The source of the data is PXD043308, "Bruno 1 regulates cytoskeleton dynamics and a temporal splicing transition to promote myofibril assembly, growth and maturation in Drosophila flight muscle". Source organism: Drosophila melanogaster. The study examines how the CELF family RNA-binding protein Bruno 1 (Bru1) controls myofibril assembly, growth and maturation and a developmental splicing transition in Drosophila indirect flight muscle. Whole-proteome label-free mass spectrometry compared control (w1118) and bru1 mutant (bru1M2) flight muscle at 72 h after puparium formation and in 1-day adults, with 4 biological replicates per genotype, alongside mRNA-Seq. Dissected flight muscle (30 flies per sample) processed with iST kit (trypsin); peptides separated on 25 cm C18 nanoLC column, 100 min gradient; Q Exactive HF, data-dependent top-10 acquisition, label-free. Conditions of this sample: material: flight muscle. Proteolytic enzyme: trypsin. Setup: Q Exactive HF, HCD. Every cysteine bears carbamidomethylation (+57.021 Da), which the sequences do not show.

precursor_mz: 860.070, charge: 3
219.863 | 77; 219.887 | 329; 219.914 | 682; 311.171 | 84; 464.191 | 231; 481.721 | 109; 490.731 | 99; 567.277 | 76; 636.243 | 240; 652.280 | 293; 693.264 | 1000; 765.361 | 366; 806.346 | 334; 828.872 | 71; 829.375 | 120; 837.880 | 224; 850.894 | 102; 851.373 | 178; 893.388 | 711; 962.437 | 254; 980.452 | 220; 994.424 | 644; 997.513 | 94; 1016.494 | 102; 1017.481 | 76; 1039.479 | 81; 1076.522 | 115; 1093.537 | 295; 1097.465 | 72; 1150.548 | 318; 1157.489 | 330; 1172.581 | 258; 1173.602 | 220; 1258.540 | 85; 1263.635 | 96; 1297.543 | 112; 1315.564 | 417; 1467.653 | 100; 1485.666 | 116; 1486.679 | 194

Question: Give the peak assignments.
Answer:
| m/z | ion |
|---|---|
| 464.191 | y3+ |
| 481.721 | b9-H2O++ |
| 490.731 | b9++ |
| 567.277 | b11-NH3++ |
| 636.243 | y5+ |
| 652.280 | b6+ |
| 693.264 | y6+ |
| 765.361 | b7+ |
| 806.346 | y7+ |
| 893.388 | y8+ |
| 962.437 | b9-H2O+ |
| 980.452 | b9+ |
| 994.424 | y9+ |
| 1076.522 | b10-NH3+ |
| 1093.537 | b10+ |
| 1150.548 | b11+ |
| 1157.489 | y10+ |
| 1258.540 | y11+ |
| 1263.635 | b12+ |
| 1297.543 | y12-H2O+ |
| 1315.564 | y12+ |
| 1467.653 | y14-H2O+ |
| 1485.666 | y14+ |
| 1486.679 | y14+ isotope |

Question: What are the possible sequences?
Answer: HNNGTQIQSIGLGTYTSLGGDCER
Confidence: very high, 99%

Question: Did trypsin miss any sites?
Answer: No site was missed.

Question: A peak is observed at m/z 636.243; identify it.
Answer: What appears at m/z 636.243 is y5+, namely the last 5 residues (GDCER), charge 1+.

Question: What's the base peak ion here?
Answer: The ion y6+ gives the peak at m/z 693.264; it corresponds to the last 6 residues (GGDCER), charge 1+.

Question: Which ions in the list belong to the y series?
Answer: y3, y5, y6, y7, y8, y9, y10, y11, y12 and y14.